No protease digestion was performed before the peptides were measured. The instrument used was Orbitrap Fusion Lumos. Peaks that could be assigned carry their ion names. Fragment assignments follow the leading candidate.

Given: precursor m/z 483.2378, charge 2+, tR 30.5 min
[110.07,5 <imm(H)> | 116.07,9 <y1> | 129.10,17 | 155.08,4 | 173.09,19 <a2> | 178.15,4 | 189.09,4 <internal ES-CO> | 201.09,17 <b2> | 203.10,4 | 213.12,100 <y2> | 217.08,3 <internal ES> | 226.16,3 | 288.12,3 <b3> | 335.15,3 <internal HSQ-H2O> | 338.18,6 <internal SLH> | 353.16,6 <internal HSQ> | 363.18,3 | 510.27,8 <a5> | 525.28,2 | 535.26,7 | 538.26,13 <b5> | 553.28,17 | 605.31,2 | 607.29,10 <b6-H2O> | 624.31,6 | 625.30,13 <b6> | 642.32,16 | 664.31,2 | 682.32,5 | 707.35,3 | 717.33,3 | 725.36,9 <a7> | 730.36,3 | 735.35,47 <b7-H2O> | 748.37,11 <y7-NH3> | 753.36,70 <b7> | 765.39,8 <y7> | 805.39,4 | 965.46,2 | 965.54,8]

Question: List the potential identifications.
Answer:
  AESLHSQPP 0.99

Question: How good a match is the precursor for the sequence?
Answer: Calculated m/z 483.2380 implies an error of -0.4 ppm.

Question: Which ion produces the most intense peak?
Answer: Peak at m/z 213.12, assigned y2: the last 2 residues (PP), charge 1+.